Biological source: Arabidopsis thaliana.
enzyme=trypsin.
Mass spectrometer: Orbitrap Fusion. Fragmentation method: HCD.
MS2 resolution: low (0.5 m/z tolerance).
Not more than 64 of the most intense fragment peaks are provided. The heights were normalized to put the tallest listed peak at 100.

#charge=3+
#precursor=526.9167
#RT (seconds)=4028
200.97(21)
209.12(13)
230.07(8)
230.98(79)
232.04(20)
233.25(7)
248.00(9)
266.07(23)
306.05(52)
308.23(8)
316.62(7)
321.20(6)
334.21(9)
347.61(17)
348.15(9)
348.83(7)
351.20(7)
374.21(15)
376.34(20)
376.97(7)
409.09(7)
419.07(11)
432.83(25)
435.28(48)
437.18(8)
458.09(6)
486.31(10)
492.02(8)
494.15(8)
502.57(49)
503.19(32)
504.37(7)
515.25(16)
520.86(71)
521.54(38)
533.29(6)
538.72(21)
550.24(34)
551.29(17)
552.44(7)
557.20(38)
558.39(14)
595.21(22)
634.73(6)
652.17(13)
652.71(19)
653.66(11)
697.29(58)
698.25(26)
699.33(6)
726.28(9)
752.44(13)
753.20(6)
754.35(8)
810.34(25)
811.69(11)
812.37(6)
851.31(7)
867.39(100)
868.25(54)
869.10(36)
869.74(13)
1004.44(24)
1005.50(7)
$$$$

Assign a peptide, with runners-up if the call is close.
{"QFDIAHGLFDEMR": "very high, 99%"}

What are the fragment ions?
- y2, 306.05
- b6-H2O++, 347.61
- b3-NH3, 374.21
- b7-H2O++, 376.34
- b8-H2O++, 432.83
- y3, 435.28
- b4-H2O, 486.31
- y8++, 502.57
- b9++, 515.25
- parent-H2O+++, 520.86
- y9++, 538.72
- y4, 550.24
- y10++, 595.21
- y11++, 652.71
- y5, 697.29
- y5 isotope, 698.25
- y12++, 726.28
- y6, 810.34
- y7, 867.39
- y7 isotope, 868.25
- y8, 1004.44
- y8 isotope, 1005.50

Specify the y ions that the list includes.
y2, y3, y4, y5, y6, y7, y8, y9, y10, y11 and y12.

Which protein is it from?
Pentatricopeptide repeat-containing protein At5g39980, chloroplastic (At5g39980, Q9FLD8), residues 170 to 182 (not unique: other genes encoding it, 2).

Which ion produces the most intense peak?
The signal at m/z 867.39 is annotated y7: the last 7 residues (GLFDEMR), charge 1+.